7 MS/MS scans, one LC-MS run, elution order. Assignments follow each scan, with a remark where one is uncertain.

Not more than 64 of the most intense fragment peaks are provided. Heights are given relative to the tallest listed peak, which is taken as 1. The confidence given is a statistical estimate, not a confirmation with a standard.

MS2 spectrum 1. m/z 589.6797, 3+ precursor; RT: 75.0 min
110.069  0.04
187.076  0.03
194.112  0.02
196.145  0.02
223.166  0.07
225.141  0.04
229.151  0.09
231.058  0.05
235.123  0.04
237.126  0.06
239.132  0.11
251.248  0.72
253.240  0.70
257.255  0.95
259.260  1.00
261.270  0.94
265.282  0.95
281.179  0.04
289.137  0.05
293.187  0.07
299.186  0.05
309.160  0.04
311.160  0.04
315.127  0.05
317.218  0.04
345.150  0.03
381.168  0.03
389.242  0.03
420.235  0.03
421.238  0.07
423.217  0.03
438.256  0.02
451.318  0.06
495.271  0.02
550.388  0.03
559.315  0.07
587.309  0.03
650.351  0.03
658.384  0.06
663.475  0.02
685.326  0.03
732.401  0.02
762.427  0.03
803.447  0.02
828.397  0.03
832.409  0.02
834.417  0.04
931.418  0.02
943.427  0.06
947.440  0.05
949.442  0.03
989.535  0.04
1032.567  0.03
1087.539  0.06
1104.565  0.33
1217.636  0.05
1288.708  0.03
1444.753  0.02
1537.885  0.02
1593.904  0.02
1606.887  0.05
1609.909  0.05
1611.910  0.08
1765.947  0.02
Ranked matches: {"(tmtpro)-DRVQADDLVK(tmtpro)": "90%"}
Precursor mass error: -0.6 ppm
Explained intensity: 10%
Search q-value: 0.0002
Peak labels: 1104.565 = b7, 559.315 = b2-NH3, 451.318 = y1, 658.384 = b3-NH3, 1087.539 = b7-NH3, 1217.636 = b8, 989.535 = b6, 550.388 = y2, 650.351 = b9-NH3^2, 420.235 = b1, 663.475 = y3, 495.271 = b6^2, 438.256 = y5-H2O^2

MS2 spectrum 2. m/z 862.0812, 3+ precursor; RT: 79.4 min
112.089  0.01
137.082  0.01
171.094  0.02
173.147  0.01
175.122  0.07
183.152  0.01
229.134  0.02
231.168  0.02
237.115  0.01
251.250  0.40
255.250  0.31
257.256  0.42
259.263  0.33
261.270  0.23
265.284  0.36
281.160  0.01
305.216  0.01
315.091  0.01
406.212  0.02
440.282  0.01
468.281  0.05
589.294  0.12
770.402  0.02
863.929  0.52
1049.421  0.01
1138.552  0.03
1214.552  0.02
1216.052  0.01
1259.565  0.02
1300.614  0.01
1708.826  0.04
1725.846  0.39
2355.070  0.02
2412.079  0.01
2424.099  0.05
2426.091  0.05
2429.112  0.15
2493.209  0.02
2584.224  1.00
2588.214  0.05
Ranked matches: {"(tmtpro)-C(cam)VC(cam)AEGYRQEEGVC(cam)MK(tmtpro)": "60%"}
Peak labels: 2584.224 = precursor, 1138.552 = y7-H2O, 305.216 = cleaved tag, 1300.614 = b8

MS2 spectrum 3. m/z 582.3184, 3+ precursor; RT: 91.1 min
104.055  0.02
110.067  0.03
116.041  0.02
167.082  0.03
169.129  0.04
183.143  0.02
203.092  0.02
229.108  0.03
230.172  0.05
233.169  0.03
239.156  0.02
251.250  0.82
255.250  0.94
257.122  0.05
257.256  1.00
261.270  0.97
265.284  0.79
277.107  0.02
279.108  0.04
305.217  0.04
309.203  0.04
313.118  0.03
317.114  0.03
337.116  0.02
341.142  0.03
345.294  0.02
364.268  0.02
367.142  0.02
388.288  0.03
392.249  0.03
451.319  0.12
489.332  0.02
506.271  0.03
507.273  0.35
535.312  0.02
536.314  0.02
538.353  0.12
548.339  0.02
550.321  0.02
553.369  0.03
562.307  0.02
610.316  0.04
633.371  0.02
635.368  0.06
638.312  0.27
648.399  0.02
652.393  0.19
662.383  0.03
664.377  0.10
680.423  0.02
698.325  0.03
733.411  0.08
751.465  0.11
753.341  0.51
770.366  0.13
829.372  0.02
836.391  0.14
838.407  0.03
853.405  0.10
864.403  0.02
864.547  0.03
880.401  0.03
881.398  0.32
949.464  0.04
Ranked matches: {"(tmtpro)-SDMDQIVNSK(tmtpro)": "99%"}
Precursor mass error: +0.7 ppm
Explained intensity: 28%
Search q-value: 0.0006
Peak labels: 753.341 = b4, 507.273 = b2, 881.398 = b5, 638.312 = b3, 652.393 = y3, 451.319 = y1, 538.353 = y2, 751.465 = y4, 853.405 = a5, 635.368 = y3-NH3, 305.217 = cleaved tag, 610.316 = a3, 392.249 = b1, 864.547 = y5, 104.055 = imm. M

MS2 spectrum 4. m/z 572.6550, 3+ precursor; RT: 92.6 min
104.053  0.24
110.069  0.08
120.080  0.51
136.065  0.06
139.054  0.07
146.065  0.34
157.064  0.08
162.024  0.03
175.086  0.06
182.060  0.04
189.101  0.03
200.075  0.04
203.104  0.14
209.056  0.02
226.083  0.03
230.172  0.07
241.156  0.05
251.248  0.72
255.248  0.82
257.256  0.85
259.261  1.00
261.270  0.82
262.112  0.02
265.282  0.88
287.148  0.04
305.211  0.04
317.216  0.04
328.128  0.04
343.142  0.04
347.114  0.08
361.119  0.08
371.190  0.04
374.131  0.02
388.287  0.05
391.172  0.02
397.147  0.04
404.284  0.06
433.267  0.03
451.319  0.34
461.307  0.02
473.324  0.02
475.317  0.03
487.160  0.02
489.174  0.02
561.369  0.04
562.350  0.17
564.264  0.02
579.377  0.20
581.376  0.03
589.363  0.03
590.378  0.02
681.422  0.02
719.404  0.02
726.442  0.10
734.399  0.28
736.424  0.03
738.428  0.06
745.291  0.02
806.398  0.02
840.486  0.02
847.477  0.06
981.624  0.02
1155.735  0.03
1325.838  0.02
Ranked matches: {"(tmtpro)-VSQDLMGTEK(tmtpro)": "90%"}
Precursor mass error: +0.6 ppm
Explained intensity: 14%
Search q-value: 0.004
Peak labels: 451.319 = y1, 734.399 = b4, 104.053 = imm. M, 562.350 = y2-H2O, 738.428 = y4, 404.284 = b1, 847.477 = b5, 305.211 = cleaved tag, 681.422 = y3

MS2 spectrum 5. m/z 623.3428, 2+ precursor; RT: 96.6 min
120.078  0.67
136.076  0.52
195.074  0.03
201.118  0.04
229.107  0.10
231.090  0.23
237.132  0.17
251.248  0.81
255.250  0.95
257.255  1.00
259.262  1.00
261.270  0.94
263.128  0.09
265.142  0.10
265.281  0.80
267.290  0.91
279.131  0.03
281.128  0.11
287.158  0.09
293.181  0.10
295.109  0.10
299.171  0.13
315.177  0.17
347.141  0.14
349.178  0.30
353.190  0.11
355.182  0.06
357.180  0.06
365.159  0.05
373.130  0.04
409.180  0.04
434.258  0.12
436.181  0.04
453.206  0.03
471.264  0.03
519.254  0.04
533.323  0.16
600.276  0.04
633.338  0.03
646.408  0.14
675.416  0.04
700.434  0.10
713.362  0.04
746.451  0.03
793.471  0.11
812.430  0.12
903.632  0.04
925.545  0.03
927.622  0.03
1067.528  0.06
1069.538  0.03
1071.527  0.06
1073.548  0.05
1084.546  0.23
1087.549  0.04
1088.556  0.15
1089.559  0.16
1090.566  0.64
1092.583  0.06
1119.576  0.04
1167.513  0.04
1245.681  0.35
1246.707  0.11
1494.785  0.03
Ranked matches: {"(tmtpro)-EVLFYDR": "90%"}
Precursor mass error: -1.2 ppm
Explained intensity: 18%
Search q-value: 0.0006
Peak labels: 120.078 = imm. F, 136.076 = imm. Y, 1245.681 = precursor, 533.323 = b2, 646.408 = b3, 434.258 = b1, 812.430 = y6, 793.471 = b4, 357.180 = y5^2, 713.362 = y5, 436.181 = y3-NH3, 600.276 = y4, 453.206 = y3

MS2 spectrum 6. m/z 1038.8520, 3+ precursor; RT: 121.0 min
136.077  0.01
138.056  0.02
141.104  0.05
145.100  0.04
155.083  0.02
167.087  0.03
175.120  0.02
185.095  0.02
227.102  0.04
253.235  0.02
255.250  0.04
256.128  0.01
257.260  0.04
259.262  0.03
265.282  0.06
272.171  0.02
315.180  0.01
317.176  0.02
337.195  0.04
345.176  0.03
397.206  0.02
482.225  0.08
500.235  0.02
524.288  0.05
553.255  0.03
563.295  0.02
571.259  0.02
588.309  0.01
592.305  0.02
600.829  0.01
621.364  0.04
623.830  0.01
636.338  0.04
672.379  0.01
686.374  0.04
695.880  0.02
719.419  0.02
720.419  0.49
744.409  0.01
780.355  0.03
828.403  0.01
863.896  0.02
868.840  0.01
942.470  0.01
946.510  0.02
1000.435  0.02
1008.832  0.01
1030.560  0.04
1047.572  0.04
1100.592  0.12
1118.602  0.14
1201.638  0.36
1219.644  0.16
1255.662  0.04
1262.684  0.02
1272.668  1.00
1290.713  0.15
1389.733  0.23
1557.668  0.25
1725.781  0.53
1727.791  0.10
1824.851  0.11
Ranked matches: {"(tmtpro)-AASSVPETATAVPAPSASSWDTYYQPR": "90%"}
Precursor mass error: +2.4 ppm
Explained intensity: 74%
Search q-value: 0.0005
Peak labels: 1272.668 = b11-H2O, 1725.781 = y15, 720.419 = b5, 1201.638 = b10-H2O, 1557.668 = y13, 1389.733 = b12, 1219.644 = b10, 1118.602 = b9, 1100.592 = b9-H2O, 1824.851 = y16, 227.102 = internal-PE, 1047.572 = b8, 621.364 = b4, 345.176 = internal-ASSV, 946.510 = b7, 500.235 = internal-PETAT, 272.171 = y2, 175.120 = y1, 563.295 = y4, 256.128 = internal-APS, 136.077 = imm. Y

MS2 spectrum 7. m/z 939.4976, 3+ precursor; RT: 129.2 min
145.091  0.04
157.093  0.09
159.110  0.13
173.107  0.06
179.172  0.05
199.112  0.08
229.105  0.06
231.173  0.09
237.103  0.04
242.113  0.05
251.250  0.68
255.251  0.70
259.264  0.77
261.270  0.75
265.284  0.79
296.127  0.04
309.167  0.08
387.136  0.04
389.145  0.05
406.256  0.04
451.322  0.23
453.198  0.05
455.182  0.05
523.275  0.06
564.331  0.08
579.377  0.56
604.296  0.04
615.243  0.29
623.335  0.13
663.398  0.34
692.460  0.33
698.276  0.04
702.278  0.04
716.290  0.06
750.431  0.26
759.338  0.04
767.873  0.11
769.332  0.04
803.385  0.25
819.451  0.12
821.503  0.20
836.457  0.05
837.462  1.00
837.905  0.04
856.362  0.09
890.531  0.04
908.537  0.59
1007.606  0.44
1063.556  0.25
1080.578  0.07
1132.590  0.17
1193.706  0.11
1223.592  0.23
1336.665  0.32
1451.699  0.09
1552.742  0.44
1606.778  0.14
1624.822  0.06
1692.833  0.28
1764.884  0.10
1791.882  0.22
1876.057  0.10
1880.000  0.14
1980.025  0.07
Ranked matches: {"(tmtpro)-TASVSSPEC(cam)LDTASVVSELQK(tmtpro)": "99%"}
Precursor mass error: -2.2 ppm
Explained intensity: 49%
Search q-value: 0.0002
Peak labels: 837.462 = b6, 908.537 = y5, 579.377 = y2, 1552.742 = b12, 1007.606 = y6, 663.398 = b4, 692.460 = y3, 1336.665 = b10, 615.243 = internal-PEC(cam)LD, 750.431 = b5, 1063.556 = b8, 1223.592 = b9, 451.322 = y1, 1791.882 = b15-H2O, 821.503 = y4, 819.451 = b6-H2O, 1193.706 = y8, 1451.699 = b11, 564.331 = b3, 1980.025 = y15, 716.290 = internal-PEC(cam)LDT, 389.145 = internal-C(cam)LD, 890.531 = y5-H2O

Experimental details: The sample originates from Cricetulus griseus. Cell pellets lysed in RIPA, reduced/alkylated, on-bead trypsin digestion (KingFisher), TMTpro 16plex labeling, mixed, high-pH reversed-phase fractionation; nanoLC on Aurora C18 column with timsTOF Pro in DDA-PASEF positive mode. Recorded for this sample: run type: fraction series; strain: CHO-K1 GS; material: cells; extract: tryptic peptides, high pH reversed-phase fraction; fraction: fraction 2. Digested with trypsin. The spectra were recorded on timsTOF Pro.